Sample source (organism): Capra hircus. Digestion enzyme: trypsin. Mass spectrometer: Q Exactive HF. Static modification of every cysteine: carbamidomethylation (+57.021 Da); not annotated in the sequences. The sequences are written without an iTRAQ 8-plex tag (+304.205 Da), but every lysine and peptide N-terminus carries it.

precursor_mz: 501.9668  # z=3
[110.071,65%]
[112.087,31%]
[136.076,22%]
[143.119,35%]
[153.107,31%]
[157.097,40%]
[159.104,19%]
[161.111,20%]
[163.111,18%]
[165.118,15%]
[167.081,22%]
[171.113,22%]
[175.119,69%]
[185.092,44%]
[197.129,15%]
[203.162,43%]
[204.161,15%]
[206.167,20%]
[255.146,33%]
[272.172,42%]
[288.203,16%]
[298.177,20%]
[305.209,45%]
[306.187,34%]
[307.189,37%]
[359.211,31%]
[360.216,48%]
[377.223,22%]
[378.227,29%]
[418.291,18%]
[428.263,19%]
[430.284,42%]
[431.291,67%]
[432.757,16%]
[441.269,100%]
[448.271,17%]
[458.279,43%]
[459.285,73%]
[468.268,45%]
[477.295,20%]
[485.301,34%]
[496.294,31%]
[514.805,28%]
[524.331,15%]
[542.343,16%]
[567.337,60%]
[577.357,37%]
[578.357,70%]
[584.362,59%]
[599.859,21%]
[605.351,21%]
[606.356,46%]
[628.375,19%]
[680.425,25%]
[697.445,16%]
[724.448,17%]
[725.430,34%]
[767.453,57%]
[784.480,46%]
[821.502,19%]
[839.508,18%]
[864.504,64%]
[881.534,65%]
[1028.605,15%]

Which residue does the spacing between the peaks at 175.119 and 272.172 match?
Observed difference: 97.053. Matching residue: proline (P). Residue mass: 97.053.

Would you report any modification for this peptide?
Modifications to report: none.

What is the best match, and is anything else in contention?
LSSQSVIGRPR
Confidence: 98%
Other contenders: none

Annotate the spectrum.
y1 175.119 | y7-NH3 767.453 | y7 784.480 | y4-NH3 468.268 | y2 272.172 | y4 485.301 | y2-NH3 255.146 | precursor-NH3+++ 496.294 | immonium R-NH3 112.087 | y6-NH3 680.425 | b1 418.291 | y6 697.445

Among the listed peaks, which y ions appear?
y1, y2, y4, y6 and y7.

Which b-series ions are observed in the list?
b1.

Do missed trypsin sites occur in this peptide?
The peptide contains none.